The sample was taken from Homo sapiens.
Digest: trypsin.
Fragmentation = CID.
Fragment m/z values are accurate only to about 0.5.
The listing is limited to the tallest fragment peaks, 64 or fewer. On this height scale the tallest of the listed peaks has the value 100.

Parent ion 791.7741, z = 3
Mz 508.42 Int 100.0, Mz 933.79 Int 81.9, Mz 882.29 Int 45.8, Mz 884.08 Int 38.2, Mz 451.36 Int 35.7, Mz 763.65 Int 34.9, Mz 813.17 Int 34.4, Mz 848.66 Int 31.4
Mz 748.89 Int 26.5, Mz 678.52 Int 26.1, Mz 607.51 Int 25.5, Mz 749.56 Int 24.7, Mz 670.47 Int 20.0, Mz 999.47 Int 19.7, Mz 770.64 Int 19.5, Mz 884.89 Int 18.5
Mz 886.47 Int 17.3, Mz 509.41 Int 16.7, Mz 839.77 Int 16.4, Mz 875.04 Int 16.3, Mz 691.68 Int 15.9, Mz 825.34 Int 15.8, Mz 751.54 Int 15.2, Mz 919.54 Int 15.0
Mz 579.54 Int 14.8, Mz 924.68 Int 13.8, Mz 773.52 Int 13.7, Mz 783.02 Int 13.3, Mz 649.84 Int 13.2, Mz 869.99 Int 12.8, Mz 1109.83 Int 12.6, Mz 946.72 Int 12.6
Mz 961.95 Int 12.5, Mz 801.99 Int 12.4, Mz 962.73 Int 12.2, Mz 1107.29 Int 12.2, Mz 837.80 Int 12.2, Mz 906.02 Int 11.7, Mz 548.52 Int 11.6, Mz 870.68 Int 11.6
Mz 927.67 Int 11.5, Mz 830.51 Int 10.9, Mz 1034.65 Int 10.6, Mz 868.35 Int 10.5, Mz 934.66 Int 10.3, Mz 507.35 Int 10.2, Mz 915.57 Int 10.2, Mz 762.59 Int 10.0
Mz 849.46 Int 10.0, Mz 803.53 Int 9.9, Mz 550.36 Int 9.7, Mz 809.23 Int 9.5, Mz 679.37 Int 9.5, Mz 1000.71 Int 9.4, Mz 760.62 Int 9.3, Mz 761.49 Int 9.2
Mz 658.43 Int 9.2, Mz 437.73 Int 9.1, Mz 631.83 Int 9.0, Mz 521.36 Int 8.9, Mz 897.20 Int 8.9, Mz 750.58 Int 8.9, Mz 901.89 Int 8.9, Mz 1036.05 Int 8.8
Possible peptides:
- EDLYEAADK(tmtpro)WVAAVGK(tmtpro) | secure, 99%
Theoretical neutral mass: 2372.2873 Da
Precursor mass error: +5.5 ppm
Intensity explained: 45%
Cleavages seen: 8 of 15
Protein's organism: Homo sapiens
Peak annotations: 451.36 -> y1, 508.42 -> y2, 509.41 -> y2 isotope, 521.36 -> b4, 607.51 -> y3, 670.47 -> b9++, 678.52 -> y4, 679.37 -> y4 isotope, 749.56 -> y5, 750.58 -> y5 isotope, 763.65 -> b10++, 813.17 -> b11++, 848.66 -> y6, 849.46 -> y6 isotope, 884.08 -> b13++, 933.79 -> b14++, 1034.65 -> y7